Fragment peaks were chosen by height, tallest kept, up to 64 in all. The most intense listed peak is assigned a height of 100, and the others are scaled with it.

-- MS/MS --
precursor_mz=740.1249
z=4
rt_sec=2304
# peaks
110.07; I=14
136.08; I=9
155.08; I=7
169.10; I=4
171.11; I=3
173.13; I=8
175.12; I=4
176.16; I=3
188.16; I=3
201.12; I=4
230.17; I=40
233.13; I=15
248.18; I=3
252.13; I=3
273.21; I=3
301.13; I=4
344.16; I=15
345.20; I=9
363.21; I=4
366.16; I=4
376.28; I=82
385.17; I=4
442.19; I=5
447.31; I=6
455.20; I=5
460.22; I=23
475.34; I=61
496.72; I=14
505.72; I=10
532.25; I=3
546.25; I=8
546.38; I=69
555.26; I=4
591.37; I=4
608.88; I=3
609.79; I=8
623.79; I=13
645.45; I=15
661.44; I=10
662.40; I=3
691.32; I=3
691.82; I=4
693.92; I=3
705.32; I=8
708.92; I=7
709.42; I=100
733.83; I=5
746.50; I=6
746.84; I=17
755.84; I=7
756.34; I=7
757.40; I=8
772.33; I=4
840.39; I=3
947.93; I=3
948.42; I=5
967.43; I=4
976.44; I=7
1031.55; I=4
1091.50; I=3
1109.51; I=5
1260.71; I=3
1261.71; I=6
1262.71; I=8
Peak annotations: 110.07 [imm(H)], 136.08 [imm(Y)], 155.08 [GP internal], 169.10 [PA internal], 171.11 [VA internal], 173.13 [TV-CO internal], 201.12 [TV internal], 230.17 [whole tag], 301.13 [HY internal], 345.20 [b1], 376.28 [y1], 385.17 [PATD internal], 442.19 [PATDG internal], 455.20 [b7++], 475.34 [y2], 496.72 [b8-H2O++], 505.72 [b8++], 546.25 [b9-H2O++], 546.38 [y3], 555.26 [b9++], 623.79 [b10++], 645.45 [y4], 705.32 [b11++], 746.50 [y5], 746.84 [b12-H2O++], 755.84 [b12++], 756.34 [b12++ M+1], 772.33 [b6], 947.93 [b16++], 948.42 [b16++ M+1], 967.43 [b17-H2O++], 976.44 [b17++], 1091.50 [b9-H2O], 1109.51 [b9], 1261.71 [y10-H2O], 1262.71 [y10-H2O M+1]
Interpretation: (+229.16)-DN(-17.03)GDGTHTVHYTPATDGPYTVAVK(+229.16) [moderate]
Neutral mass: 2956.470 Da

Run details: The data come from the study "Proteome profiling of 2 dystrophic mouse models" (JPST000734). Organism: Mus musculus. The sample: strain: C57BL/6 background; material: tibialis anterior muscle; health: mixed: healthy and Duchenne muscular dystrophy models; time: 16 weeks of age; multiplexed genotypes: wild type, mdx, mdx52 (3 mice each); fraction: IEF fraction 35. Digestion: trypsin. MS/MS on Q Exactive, fragmentation by HCD.